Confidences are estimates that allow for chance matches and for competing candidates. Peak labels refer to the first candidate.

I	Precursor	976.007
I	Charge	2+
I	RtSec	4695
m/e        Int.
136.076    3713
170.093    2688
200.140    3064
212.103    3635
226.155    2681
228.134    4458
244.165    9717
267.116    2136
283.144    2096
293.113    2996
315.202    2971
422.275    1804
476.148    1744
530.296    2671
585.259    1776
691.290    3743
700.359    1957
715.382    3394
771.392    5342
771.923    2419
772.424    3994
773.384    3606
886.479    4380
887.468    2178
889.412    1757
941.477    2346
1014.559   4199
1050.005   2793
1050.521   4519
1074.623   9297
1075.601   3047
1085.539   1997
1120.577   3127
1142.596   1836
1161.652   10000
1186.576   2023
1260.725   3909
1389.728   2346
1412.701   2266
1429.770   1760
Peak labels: y3 (422.275); b6 (691.290); y9 (1074.623); y10 (1161.652); y11 (1260.725)
Assignment: VAFDEEVSPEVVDIFKK
ID confidence: 90%
Formula: C90H139N19O29; Calculated mass: 1949.9986 Da; Matched intensity: 21%; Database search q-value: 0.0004; Organism: Mus musculus; Precursor neutral mass: 1949.999 Da; Stretches of unproven order: V1-E6, P9-I14, F15-K17

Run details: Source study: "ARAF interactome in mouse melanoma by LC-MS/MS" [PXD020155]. The material is from Mus musculus. Conditions of this sample: strain: NRAS-mutated mouse melanoma cells; material: cultured melanoma cells; medium: HAM F-12 with 10% fetal bovine serum; extract: anti-ARAF immunoprecipitation, on-bead tryptic digest. Digestion enzyme: trypsin. Instrument: Q Exactive HF-X; fragmentation: HCD.